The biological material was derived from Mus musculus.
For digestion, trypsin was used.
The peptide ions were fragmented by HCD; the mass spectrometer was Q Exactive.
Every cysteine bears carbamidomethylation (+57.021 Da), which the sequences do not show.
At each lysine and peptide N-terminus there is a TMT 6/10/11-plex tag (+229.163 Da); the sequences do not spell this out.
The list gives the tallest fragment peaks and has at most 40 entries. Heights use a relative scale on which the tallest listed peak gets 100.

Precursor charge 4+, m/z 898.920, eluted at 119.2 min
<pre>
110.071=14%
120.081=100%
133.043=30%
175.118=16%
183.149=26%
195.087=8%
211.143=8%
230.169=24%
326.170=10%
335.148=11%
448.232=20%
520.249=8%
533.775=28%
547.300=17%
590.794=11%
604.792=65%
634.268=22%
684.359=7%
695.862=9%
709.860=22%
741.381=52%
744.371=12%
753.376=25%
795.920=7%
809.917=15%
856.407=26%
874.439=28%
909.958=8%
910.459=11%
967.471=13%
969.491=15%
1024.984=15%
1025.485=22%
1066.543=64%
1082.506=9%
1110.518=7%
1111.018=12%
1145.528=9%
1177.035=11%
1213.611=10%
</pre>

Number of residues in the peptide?
Number of residues: 27.

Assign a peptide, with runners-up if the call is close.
{"CEDCGKPLSIEADDNGCFPLDGHVLCR": "confident, 99%"}

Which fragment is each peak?
y1 at 175.118; y2 at 335.148; y3 at 448.232; y4 at 547.300; y5 at 684.359; y6 at 741.381; y7 at 856.407; y8 at 969.491; y9 at 1066.543; y9^2 at 533.775; y10 at 1213.611; y25^3 at 1025.485; b3 at 634.268; b6^2 at 604.792; b8^2 at 709.860; b9^2 at 753.376; b10^2 at 809.917; b11^2 at 874.439; b12^2 at 909.958; b13^2 at 967.471; b14^2 at 1024.984; b16^2 at 1110.518; b9-H2O^2 at 744.371; PL-CO internal at 183.149; GH internal at 195.087; PL internal at 211.143; PLD internal at 326.170; PLDGH internal at 520.249; Imm-H at 110.071; Imm-F at 120.081; Imm-C(cam) at 133.043; whole tag at 230.169; b12^2 13C at 910.459; b16^2 13C at 1111.018